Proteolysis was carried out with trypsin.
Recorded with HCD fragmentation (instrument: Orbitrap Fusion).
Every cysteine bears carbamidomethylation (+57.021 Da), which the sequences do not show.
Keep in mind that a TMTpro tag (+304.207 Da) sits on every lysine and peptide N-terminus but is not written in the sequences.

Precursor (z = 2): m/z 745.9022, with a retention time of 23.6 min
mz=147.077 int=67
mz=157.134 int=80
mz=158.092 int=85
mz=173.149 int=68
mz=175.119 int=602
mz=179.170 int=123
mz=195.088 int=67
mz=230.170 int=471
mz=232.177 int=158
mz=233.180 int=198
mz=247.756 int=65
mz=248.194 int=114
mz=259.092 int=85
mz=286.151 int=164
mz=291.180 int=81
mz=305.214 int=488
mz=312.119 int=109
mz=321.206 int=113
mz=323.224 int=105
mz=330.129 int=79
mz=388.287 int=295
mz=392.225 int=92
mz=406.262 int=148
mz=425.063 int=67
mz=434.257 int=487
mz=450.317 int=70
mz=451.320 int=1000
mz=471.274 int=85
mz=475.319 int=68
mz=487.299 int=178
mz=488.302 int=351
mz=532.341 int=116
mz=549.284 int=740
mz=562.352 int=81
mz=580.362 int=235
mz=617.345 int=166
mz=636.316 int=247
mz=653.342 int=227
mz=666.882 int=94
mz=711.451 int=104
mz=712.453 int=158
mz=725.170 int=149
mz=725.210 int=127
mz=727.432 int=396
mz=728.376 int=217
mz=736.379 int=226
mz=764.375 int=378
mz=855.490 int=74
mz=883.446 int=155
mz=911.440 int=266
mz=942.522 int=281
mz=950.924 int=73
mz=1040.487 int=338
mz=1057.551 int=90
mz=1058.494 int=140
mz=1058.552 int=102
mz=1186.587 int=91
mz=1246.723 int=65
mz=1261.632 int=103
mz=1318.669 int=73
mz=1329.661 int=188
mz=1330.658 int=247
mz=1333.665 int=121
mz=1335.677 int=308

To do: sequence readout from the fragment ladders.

The 2+ precursor ion, m/z 745.9022, has neutral mass 1489.790 Da.

For the y series, read from the C-terminus and start from water plus a proton (19.018):
y1 451.320: +432.302 = K(+304.21)
y2 580.362: +129.042 = E
y3 727.432: +147.070 = F
y4 855.490: +128.058 = Q
y5 942.522: +87.032 = S
y6 1057.551: +115.029 = D
From the end of the y ladder to the whole peptide (MH+): 433.25 = E with the terminal +304.21

b ions: N-terminus first, starting mass one proton (1.007):
b1 434.257: +433.250 = E with the terminal +304.21
b2 549.284: +115.027 = D
b3 636.316: +87.032 = S
b4 764.375: +128.059 = Q
b5 911.440: +147.065 = F
b6 1040.487: +129.047 = E
Last b ion to whole peptide (MH+, less water): 432.30 = K(+304.21)

Peptide: EDSQFEK | calculated mass: 1489.791 Da.

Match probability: 0.99
Ions assigned:
305.214,cleaved tag
406.262,a1
434.257,b1
451.320,y1
549.284,b2
562.352,y2-H2O
580.362,y2
636.316,b3
727.432,y3
736.379,a4
764.375,b4
855.490,y4
883.446,a5
911.440,b5
942.522,y5
1040.487,b6
1057.551,y6
1058.552,y6 isotope